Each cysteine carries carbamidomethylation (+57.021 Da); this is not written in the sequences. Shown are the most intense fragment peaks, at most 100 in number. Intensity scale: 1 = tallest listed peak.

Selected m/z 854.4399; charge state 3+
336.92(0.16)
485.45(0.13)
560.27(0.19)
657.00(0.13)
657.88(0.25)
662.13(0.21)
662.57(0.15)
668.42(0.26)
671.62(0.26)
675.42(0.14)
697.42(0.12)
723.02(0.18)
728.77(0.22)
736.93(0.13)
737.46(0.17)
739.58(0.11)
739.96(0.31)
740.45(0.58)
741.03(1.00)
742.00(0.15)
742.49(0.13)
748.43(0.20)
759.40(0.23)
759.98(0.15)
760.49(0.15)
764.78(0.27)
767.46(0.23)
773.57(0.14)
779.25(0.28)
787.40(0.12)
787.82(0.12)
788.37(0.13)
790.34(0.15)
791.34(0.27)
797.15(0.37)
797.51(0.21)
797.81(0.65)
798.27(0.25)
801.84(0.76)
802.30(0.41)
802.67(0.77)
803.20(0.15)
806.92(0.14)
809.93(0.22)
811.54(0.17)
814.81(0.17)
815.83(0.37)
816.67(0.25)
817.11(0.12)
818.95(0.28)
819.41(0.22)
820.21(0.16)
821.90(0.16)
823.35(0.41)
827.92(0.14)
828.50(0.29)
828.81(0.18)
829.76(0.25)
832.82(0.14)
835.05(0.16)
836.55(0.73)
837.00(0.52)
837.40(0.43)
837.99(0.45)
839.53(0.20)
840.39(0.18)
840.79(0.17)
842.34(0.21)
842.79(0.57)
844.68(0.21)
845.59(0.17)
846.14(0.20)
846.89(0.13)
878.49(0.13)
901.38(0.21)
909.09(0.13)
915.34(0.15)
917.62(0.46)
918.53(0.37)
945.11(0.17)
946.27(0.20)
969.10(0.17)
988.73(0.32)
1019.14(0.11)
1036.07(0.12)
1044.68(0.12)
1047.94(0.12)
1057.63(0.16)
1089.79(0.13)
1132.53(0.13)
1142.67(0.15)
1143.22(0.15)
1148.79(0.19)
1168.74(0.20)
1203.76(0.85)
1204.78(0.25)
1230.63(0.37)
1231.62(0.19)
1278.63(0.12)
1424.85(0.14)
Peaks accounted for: y7 at 759.40; y9 +AS at 917.62; y10 +A at 988.73; y11 +T at 1089.79; y12 +N at 1203.76; y18²⁺ at 945.11; y22³⁺ at 797.15; b5 at 560.27; b11 at 1230.63; b13²⁺ +KN at 736.93; b14²⁺ +T at 787.40; b15²⁺ +A at 823.35; b20²⁺ at 1044.68; y7-NH3 or b7-H2O at 742.49; y12+i at 1204.78; b11+i at 1231.62
Plausible peptides: {"GDEEELSKENVKNTAASVGEITLK": "99%"}
Molecular formula: C107H181N29O43
Calculated monoisotopic mass: 2560.2868 Da
Cleavages seen: 10 of 23
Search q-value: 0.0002
Neutral mass: 2560.298 Da
Order not shown by the fragments: G1-D2, S7-V11, A16-S17, V18-E20, I21-K24

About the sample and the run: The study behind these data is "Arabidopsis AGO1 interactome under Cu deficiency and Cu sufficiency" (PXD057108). The sample analysed here came from Arabidopsis thaliana. Sample details: strain: Col-0; material: seedlings; time: 12 days growth; extract: Strep-Tactin affinity purification of TST-AGO1 complexes. The digesting enzyme was trypsin. Run on Orbitrap Fusion, fragmented with CID. Fragment m/z values are accurate only to about 0.5.